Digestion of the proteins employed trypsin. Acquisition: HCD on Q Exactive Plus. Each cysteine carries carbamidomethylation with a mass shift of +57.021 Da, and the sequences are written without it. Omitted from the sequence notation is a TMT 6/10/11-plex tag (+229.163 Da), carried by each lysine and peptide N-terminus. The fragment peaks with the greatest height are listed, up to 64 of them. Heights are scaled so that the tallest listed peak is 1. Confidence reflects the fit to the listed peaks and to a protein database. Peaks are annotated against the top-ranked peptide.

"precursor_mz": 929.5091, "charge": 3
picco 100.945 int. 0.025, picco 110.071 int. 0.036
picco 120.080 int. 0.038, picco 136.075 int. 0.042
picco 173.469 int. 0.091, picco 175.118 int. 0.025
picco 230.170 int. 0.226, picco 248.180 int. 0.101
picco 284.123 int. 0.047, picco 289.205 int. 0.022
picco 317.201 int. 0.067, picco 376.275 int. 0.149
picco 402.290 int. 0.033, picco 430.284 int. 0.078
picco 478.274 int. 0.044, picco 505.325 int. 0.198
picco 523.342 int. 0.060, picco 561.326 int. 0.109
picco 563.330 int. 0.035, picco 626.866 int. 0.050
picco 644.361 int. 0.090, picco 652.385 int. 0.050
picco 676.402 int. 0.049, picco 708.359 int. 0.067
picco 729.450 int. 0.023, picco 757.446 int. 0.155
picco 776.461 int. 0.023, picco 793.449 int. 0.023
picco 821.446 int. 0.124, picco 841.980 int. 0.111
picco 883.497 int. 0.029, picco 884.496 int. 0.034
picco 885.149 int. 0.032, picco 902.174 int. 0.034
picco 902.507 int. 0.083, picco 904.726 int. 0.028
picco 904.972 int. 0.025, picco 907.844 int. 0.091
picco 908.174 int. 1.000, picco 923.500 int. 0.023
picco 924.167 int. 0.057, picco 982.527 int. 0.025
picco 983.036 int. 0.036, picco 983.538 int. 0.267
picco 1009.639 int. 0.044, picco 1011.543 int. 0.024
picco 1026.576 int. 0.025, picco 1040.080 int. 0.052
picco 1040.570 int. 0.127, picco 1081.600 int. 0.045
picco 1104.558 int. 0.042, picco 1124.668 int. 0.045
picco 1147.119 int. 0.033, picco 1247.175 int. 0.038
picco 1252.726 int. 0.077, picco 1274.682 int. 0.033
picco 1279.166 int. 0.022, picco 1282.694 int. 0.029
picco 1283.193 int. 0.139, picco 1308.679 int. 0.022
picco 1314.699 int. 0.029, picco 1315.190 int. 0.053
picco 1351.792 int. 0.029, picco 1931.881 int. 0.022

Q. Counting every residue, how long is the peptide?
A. Its length is 18 residues.

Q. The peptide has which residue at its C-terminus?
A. Lysine, i.e. K.

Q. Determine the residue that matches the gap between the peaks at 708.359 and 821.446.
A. With a residue mass of 113.084, leucine or isoleucine (L/I) matches the gap of 113.087.

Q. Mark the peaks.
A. imm(F) at 120.080, tag ion at 230.170, int PAD at 284.123, a1 at 289.205, b1 at 317.201, y1 at 376.275, a2 at 402.290, b2 at 430.284, y4²⁺ at 505.325, y2 at 523.342, b3 at 561.326, y6²⁺ at 626.866, b4-CH4SO at 644.361, y3 at 652.385, y7²⁺ at 676.402, b4 at 708.359, b5-CH4SO at 757.446, y9²⁺ at 776.461, a5 at 793.449, b5 at 821.446, y10²⁺ at 841.980, precursor-CH4SO³⁺ at 908.174, precursor-H2O³⁺ at 923.500, y13²⁺ at 983.538, y4 at 1009.639, y14²⁺ at 1040.080, b8 at 1104.558, y5 at 1124.668, y6 at 1252.726, y7 at 1351.792

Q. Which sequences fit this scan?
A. SLMM(ox)LPADMSLVQDKEFK (98%)

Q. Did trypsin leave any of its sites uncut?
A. Missed cleavages: 1; C-terminal to K15.

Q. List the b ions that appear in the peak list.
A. b1, b2, b3, b4, b5 and b8.

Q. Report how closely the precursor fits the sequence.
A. The computed m/z is 929.5085; the error is therefore +0.6 ppm.

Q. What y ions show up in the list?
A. y1, y2, y3, y4, y5, y6, y7, y9, y10, y13 and y14.